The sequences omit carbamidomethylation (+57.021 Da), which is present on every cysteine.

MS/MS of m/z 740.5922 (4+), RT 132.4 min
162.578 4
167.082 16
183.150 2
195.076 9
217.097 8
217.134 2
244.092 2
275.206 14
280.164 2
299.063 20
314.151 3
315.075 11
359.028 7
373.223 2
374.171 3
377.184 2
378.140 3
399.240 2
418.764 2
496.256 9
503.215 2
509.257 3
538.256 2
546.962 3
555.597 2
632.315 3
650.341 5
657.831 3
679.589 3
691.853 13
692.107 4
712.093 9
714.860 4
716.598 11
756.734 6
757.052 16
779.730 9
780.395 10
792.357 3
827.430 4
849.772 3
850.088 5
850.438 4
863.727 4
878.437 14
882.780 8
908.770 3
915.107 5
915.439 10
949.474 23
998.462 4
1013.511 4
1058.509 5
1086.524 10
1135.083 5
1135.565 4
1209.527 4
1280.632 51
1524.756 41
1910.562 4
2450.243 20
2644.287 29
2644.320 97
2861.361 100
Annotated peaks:
m/z 217.10: b2-H3PO4
m/z 275.21: y2
m/z 314.15: b3-H3PO4
m/z 315.08: b2
m/z 373.22: internal KPF
m/z 374.17: internal PFE
m/z 378.14: internal S(+79.97)PL
m/z 503.22: internal PFEE
m/z 632.32: y12-NH3²⁺
m/z 756.73: y20³⁺
m/z 850.09: y22³⁺
m/z 878.44: y8
m/z 949.47: y9
m/z 1086.52: y10
m/z 1209.53: b10-H3PO4
m/z 1280.63: y12
m/z 1524.76: y14
m/z 2450.24: y22-H3PO4
Ranking:
* FS(+79.97)PLS(+79.97)PFEEIKPFPPHAGTCIGDKK [0.90]
Chemical formula: C130H197N31O42P2S; Monoisotopic mass: 2958.3428 Da; Backbone bonds with an ion: 9 of 24; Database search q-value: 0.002; Order not fixed by the main ion series: F1-S2, L4-S5, P6-K11, P12-F13, G18-D23

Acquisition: The sample material stems from Carassius carassius. Experimental condition: material: brain; extract: phosphopeptides (TiO2 enrichment). Digest: trypsin. What were the spectra measured on? Q Exactive.